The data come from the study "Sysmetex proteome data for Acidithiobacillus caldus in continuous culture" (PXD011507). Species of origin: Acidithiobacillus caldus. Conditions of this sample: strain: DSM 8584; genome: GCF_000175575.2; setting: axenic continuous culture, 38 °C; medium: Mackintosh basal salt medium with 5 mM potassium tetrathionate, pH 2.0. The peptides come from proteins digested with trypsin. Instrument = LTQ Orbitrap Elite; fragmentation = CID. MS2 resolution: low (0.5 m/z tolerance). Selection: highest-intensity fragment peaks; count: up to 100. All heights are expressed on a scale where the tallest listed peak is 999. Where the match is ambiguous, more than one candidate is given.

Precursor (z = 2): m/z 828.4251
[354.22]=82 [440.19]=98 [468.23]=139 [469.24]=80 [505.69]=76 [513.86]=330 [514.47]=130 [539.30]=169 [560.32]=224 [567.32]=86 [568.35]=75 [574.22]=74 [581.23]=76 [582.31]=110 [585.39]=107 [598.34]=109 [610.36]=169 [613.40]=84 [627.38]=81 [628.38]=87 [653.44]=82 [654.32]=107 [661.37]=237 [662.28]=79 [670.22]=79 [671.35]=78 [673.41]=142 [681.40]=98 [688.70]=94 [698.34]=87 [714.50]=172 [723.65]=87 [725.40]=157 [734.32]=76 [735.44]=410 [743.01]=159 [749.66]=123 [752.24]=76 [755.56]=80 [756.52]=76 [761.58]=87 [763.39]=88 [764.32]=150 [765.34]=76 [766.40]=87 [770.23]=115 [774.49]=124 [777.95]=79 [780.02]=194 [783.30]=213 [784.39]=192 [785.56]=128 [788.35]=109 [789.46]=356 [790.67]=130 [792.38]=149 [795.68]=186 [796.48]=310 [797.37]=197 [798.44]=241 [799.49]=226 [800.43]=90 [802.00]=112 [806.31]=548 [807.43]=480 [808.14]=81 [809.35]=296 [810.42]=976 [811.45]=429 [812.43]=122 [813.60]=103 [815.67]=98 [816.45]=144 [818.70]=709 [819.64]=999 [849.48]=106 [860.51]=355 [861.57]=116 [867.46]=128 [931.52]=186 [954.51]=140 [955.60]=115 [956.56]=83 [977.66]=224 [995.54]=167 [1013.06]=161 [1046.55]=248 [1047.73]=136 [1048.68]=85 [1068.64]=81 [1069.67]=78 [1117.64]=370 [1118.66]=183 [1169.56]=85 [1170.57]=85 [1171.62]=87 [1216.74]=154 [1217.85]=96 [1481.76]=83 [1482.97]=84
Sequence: APAAEVADAAQTGQTVR (prob. 99%)
Modified residues: none | Elemental formula: C68H114N22O26 | Theoretical neutral mass: 1654.8275 Da | Matched intensity: 35% | Bonds covered: 10 of 16
Peaks accounted for: 440.19 -> b5, 539.30 -> b6, 560.32 -> y5, 582.31 -> a7, 610.36 -> b7, 661.37 -> y6, 662.28 -> y6+i, 673.41 -> y13²⁺, 725.40 -> b8, 735.44 -> y15-H2O²⁺, 789.46 -> y7, 796.48 -> b9, 797.37 -> b9+i, 819.64 -> parent-H2O²⁺, 849.48 -> b10-H2O, 860.51 -> y8, 861.57 -> y8+i, 867.46 -> b10, 931.52 -> y9, 995.54 -> b11, 1046.55 -> y10, 1047.73 -> y10+i, 1117.64 -> y11, 1118.66 -> y11+i, 1216.74 -> y12, 1217.85 -> y12+i, 1481.76 -> b16